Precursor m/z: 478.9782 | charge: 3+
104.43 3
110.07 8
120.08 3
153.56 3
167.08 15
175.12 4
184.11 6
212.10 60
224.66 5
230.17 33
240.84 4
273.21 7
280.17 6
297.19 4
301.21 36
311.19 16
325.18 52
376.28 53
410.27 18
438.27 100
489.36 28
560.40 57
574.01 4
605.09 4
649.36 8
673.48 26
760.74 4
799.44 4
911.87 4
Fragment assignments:
* 110.07 = immonium H
* 184.11 = PN-CO internal
* 212.10 = PN internal
* 230.17 = cleaved tag
* 273.21 = a_1
* 301.21 = b_1
* 325.18 = b_4++
* 376.28 = y_1
* 410.27 = a_2
* 438.27 = b_2
* 489.36 = y_2
* 560.40 = y_3
* 649.36 = b_4
* 673.48 = y_4
Top candidate: (+229.16)-AHPNIIALK(+229.16), probability 99%
PTMs: a TMT 6/10/11-plex tag on the N-terminus and a TMT 6/10/11-plex tag on K9; Molecular formula: C61[13C]8H117N15[15N]2O15; Theoretical neutral mass: 1433.9124 Da; Precursor mass error: +0.2 ppm; Bonds covered: 7 of 8; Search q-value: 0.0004; Species: Homo sapiens; Precursor neutral mass: 1433.913 Da; Specificity: one end was not made by the enzyme; Order taken from the database: P3-N4

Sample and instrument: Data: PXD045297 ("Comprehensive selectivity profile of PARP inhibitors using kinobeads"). The biological source of the sample is Homo sapiens. Recorded for this sample: material: lysate mix of HEK293, K-562, HepG2 cells and placenta; method: kinobeads pull-down, TMT labelled. The protease here was trypsin.